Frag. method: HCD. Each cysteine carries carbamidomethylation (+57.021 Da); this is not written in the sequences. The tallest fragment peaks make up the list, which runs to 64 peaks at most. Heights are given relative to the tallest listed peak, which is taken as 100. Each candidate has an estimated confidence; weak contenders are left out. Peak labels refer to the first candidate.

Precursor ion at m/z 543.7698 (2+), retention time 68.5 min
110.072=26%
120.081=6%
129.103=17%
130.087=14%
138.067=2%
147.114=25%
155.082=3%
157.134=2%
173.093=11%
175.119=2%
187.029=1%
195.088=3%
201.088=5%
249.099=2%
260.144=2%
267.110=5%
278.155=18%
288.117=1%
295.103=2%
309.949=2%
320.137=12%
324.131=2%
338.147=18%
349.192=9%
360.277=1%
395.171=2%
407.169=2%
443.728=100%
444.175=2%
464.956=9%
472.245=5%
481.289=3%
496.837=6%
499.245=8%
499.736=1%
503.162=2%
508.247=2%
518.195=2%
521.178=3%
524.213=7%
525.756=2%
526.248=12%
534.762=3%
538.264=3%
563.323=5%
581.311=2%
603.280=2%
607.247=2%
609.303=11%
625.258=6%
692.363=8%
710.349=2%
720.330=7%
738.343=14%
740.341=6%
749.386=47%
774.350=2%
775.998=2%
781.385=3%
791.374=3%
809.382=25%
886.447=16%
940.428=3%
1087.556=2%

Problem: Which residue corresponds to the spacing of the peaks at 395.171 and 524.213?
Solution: Delta = 129.042; match: glutamate (E) (residue mass 129.043).

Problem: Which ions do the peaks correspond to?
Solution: 443.728 (y8++), 749.386 (y7+), 110.072 (imm(H)), 809.382 (b8+), 147.114 (y1+), 278.155 (y2+), 338.147 (b3+), 129.103 (y1-H2O+), 886.447 (y8+), 130.087 (y1-NH3+), 738.343 (b7+), 320.137 (b3-H2O+), 173.093 (a2+), 349.192 (y3+), 499.245 (y9-H2O++), 692.363 (y6+), 524.213 (b5+), 720.330 (b7-H2O+), 625.258 (b6+), 201.088 (b2+), 563.323 (y5+), 267.110 (internal EH), 791.374 (b8-H2O+), 534.762 (precursor-H2O++), 940.428 (b9+), 781.385 (a8+), 195.088 (internal HG), 249.099 (internal EH-H2O), 324.131 (internal EHG), 260.144 (y2-H2O+), 607.247 (b6-H2O+), 508.247 (y9++), 395.171 (b4+), 710.349 (a7+), 499.736 (y9-NH3++)

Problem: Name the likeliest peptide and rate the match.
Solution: AEHGETLAMK (firm, 99%)